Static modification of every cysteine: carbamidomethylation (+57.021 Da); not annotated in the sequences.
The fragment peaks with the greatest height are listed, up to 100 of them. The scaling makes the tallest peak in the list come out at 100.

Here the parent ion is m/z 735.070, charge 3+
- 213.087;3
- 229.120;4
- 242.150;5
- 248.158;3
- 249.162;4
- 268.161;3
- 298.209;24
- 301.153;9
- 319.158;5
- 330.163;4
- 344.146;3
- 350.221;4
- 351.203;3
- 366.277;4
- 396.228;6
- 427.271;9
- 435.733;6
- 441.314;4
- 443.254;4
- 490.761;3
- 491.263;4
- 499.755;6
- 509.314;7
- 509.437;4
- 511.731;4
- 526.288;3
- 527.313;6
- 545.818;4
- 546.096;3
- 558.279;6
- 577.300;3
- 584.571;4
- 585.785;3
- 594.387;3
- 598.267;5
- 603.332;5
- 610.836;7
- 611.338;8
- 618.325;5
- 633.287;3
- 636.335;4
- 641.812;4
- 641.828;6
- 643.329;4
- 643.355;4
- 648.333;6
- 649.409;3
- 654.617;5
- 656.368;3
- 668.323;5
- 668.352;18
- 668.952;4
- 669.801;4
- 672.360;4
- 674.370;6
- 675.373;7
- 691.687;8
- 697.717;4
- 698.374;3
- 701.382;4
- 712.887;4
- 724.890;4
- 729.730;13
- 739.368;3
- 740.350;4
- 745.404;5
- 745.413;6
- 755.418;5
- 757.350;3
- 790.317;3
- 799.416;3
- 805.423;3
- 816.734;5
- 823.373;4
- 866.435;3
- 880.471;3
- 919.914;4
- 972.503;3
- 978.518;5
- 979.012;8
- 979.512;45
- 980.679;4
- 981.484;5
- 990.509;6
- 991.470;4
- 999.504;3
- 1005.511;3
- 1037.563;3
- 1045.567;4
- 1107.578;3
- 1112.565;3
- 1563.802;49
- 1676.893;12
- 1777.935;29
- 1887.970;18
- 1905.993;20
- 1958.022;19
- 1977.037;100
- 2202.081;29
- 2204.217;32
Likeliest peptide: IIAQTLDIDIQPHAPSLETK [99%]
Modifications: none
Theoretical neutral mass: 2202.1896 Da
Intensity explained: 53%
Taxon: Caulobacter vibrioides
Residues whose order the peaks leave open: P12-H13, P15-E18, T19-K20
Marked peaks: {"229.120": "internal-LD", "242.150": "internal-IQ", "248.158": "y2", "298.209": "b3", "301.153": "internal-AQT", "330.163": "internal-TLD", "344.146": "internal-DID", "509.314": "b5-18", "527.313": "b5", "610.836": "y11^2", "611.338": "y11^2+i", "656.368": "y6-18", "668.352": "y12^2", "674.370": "y6", "724.890": "y13^2", "745.413": "y7", "755.418": "b7", "805.423": "b15-17^2", "880.471": "y16-18^2", "978.518": "b18^2", "979.012": "b18^2+i", "979.512": "y9", "1045.567": "y19^2", "1107.578": "y10", "1563.802": "y14", "1676.893": "y15", "1777.935": "y16", "1887.970": "y17-18", "1905.993": "y17", "1977.037": "y18"}

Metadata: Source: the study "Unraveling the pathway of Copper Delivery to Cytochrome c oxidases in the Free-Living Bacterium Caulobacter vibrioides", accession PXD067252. Taxon: Caulobacter vibrioides NA1000. Washed cell pellets lysed by pressure disruption with 0.01% SDS; FASP with DTT/iodoacetamide and overnight trypsin digestion; nanoElute C18 25 cm nano-LC coupled to timsTOF Pro, DDA-PASEF, Mascot search. Sample conditions: strain: NA1000; material: whole cells. Proteins were digested with trypsin. Instrument for these spectra: timsTOF Pro.